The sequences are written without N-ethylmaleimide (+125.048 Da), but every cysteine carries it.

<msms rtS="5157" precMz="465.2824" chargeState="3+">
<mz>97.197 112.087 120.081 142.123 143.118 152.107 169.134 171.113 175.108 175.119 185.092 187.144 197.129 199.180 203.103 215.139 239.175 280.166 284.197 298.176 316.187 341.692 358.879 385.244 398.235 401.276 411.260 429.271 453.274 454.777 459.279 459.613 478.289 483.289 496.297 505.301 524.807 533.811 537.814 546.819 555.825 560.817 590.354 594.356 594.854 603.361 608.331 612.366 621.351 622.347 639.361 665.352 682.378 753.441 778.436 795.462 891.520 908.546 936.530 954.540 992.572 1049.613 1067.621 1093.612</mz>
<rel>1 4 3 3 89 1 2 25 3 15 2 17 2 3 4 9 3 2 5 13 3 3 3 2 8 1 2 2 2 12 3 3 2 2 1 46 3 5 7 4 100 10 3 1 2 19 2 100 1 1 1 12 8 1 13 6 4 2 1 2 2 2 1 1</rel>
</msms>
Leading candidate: GLLTTILGFFRR
Estimated confidence: near certain, 99%
Modifications: none
Elemental formula: C66H108N18O15
Monoisotopic mass: 1392.8242 Da
Precursor error: +0.9 ppm
Explained intensity: 89%
Backbone bonds with an ion: 8 of 11
Taxon: Caenorhabditis elegans
Measured neutral mass: 1392.825 Da
Peptide ends: one end was not made by the enzyme
Annotated peaks: 112.087 = immonium R-NH3, 120.081 = immonium F, 143.118 = a2, 171.113 = b2, 175.108 = internal TT-CO, 175.119 = y1, 185.092 = internal TT-H2O, 187.144 = internal LT-CO, 197.129 = internal LT-H2O, 203.103 = internal TT, 215.139 = internal LT, 284.197 = b3, 298.176 = internal LTT-H2O, 316.187 = internal LTT, 341.692 = y5++, 385.244 = b4, 398.235 = y6++, 429.271 = internal LLTT, 454.777 = y7++, 459.279 = prec-H2O+++, 459.613 = prec-H2O+++ iso1, 478.289 = y3, 496.297 = y8-H2O++, 505.301 = y8++, 546.819 = y9-H2O++, 555.825 = y9++, 603.361 = y10-H2O++, 608.331 = y4-NH3, 612.366 = y10++, 665.352 = y5-NH3, 682.378 = y5, 778.436 = y6-NH3, 795.462 = y6, 891.520 = y7-NH3, 908.546 = y7, 992.572 = y8-NH3, 1093.612 = y9-NH3

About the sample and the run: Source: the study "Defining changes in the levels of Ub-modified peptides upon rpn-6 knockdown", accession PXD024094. The sample under study is from Caenorhabditis elegans. Worms lysed in urea, trypsin digested, diGly (K-ε-GG) antibody enrichment of Ub-peptides, C18 StageTip cleanup, label-free LC-MS/MS on Q Exactive Plus. The sample: material: whole worms; genotype: wild type; time: day 5 of adulthood; extract: diGly (K-ε-GG) peptide enrichment; treatment: vector RNAi (control). The digestion used trypsin. How were the ions fragmented? By HCD.